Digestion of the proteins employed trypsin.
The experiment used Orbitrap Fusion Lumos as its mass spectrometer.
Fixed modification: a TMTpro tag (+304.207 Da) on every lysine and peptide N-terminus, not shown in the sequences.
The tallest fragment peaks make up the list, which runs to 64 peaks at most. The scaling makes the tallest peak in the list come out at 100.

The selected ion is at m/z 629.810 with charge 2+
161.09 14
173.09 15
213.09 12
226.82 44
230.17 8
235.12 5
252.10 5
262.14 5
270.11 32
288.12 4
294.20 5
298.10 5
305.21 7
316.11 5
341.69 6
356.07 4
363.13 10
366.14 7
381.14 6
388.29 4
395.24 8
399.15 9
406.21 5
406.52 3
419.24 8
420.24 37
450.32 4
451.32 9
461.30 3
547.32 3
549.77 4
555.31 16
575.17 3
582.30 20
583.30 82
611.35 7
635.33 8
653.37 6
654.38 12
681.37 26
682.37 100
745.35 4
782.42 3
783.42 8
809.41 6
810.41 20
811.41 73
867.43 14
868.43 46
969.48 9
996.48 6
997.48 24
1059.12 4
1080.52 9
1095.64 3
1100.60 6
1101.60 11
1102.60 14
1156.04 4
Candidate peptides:
  DYVEGETAA (secure)
Chemical formula: C48[13C]7H84N10[15N]2O21
Calculated monoisotopic mass: 1257.6050 Da
Share of listed intensity explained: 60%
Peak identities:
  161.09 y2
  173.09 TA internal
  262.14 y3
  270.11 GET-H2O internal
  288.12 GET internal
  298.10 EGE-H2O internal
  305.21 whole tag
  316.11 EGE internal
  420.24 b1
  555.31 a2
  583.30 b2
  654.38 a3
  682.37 b3
  783.42 a4
  811.41 b4
  868.43 b5
  969.48 a6
  997.48 b6
  1080.52 b7-H2O